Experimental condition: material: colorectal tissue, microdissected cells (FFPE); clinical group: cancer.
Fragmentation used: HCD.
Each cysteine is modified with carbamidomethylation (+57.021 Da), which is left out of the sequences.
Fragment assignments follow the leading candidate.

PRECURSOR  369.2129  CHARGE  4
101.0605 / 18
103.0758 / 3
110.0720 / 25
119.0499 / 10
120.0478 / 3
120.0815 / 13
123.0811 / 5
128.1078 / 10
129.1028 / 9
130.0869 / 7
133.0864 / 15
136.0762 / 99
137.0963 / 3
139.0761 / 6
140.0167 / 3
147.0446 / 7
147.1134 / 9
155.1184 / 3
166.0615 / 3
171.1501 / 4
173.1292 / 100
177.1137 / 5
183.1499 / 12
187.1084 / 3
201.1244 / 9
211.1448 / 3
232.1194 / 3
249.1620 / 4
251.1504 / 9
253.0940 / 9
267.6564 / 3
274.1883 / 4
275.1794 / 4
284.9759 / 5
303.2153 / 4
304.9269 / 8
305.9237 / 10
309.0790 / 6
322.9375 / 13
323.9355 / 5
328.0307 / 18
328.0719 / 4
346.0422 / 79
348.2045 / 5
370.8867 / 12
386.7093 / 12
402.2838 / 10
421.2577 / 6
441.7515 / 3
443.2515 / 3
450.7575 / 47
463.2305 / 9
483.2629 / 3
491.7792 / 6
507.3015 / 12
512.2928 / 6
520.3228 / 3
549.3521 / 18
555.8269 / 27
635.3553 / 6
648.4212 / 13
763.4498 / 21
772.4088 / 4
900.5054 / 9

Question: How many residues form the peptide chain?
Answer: 12 residues.

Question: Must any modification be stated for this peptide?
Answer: No, nothing to report.

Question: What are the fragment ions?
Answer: y1 = 147.11; y2 = 303.22; y3 = 402.28; y4 = 549.35; y4 2+ = 275.18; y5 = 648.42; y6 = 763.45; y7 = 900.51; y7 2+ = 450.76; y8 2+ = 507.30; y9 2+ = 555.83; y9 3+ = 370.89; b2 = 201.12; y1-H2O = 129.10; y1-NH3 = 130.09; y7-H2O 2+ = 441.75; a2 = 173.13; int. PL-CO = 183.15; int. PL = 211.14; int. LH = 251.15; int. HD = 253.09; int. PLH = 348.20; int. PLHD = 463.23; imm. H = 110.07; imm. F = 120.08; imm. Y = 136.08

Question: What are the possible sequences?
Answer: SIYPLHDVFVRK [confident]

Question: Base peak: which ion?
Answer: The identity of the m/z 173.1292 peak is a2: the first 2 residues (SI), charge 1+, minus CO.

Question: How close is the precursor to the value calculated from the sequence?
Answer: Compared with the calculated m/z (369.2108), the error amounts to +5.8 ppm.

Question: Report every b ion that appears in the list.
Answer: b2.